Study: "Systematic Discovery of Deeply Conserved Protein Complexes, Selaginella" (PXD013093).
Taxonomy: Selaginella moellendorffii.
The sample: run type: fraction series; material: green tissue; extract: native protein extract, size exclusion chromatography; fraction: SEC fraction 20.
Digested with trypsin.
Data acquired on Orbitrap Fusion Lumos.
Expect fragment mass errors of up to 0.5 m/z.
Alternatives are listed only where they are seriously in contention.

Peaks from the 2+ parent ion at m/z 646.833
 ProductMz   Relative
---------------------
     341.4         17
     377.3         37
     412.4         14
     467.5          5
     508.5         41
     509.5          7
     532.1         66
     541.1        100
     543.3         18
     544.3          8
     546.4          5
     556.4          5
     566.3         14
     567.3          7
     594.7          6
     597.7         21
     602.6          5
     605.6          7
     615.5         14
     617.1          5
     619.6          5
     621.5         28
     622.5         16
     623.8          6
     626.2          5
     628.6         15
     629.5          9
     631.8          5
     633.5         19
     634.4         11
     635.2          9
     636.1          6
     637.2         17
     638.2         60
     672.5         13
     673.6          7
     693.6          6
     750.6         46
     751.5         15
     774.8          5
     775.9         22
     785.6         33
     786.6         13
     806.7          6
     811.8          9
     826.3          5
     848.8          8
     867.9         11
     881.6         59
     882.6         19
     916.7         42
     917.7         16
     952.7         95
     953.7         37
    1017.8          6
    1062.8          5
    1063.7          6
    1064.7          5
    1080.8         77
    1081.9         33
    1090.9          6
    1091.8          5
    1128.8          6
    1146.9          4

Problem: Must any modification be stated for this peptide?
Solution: None to report.

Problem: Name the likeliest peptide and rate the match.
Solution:
1. VLQAMELMTEK (99%)

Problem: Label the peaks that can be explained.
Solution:
ion	m/z
b_3+	341.4
y_3+	377.3
b_4+	412.4
y_4+	508.5
y_4+ isotope	509.5
y_9++	541.1
b_5+	543.3
b_5+ isotope	544.3
y_10++	597.7
y_5+	621.5
precursor-H2O++	638.2
b_6+	672.5
b_6+ isotope	673.6
y_6+	750.6
y_6+ isotope	751.5
b_7+	785.6
b_7+ isotope	786.6
y_7+	881.6
y_7+ isotope	882.6
b_8+	916.7
b_8+ isotope	917.7
y_8+	952.7
y_8+ isotope	953.7
b_9+	1017.8
y_9-H2O+	1062.8
y_9-NH3+	1063.7
y_9-NH3+ isotope	1064.7
y_9+	1080.8
y_9+ isotope	1081.9
b_10-H2O+	1128.8
b_10+	1146.9

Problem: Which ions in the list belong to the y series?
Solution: y3, y4, y5, y6, y7, y8, y9 and y10.

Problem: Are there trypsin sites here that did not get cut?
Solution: Count: 0.